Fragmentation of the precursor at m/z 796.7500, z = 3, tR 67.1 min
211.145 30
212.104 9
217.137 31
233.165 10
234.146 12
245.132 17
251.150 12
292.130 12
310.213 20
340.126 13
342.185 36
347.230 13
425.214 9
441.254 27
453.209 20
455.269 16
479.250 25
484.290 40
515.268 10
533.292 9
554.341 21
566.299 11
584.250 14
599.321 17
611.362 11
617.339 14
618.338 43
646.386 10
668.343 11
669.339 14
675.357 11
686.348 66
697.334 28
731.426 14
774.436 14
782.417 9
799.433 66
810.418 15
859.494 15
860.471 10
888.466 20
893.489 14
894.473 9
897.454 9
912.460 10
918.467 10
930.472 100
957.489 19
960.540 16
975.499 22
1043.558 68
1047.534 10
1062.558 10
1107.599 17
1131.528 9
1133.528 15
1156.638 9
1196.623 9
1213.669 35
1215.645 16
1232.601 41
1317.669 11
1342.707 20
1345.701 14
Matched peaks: 234.146 = y2 | 347.230 = y3 | 484.290 = y4 | 599.321 = y5 | 686.348 = y6 | 799.433 = y7 | 930.472 = y8 | 1043.558 = y9 | 1156.638 = y10 | 1213.669 = y11 | 1342.707 = y12 | 310.213 = b3 | 441.254 = b4 | 554.341 = b5 | 611.362 = b6 | 888.466 = b8 | 975.499 = b9 | 1232.601 = b12 | 1345.701 = b13 | 668.343 = y6-H2O | 912.460 = y8-H2O | 957.489 = b9-H2O | 860.471 = a8 | 211.145 = internal-PI | 217.137 = internal-IM-CO | 245.132 = internal-IM | 251.150 = internal-HL | 340.126 = internal-SDH | 342.185 = internal-PIM | 453.209 = internal-LSDH | 455.269 = internal-PIMI | 675.357 = internal-PIMIGY
Putative peptide: VPIMIGYNSAEGLLMLSDHLSK
ID confidence: 0.50
Could also be: VPLMIGYNSAEGLLMLSDHLSK, 0.50

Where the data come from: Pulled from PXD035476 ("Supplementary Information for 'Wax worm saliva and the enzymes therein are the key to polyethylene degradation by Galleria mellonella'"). Sample from Galleria mellonella. Recorded for this sample: material: saliva; time: larva; medium: beeswax. Digested with trypsin. Source instrument: Q Exactive HF.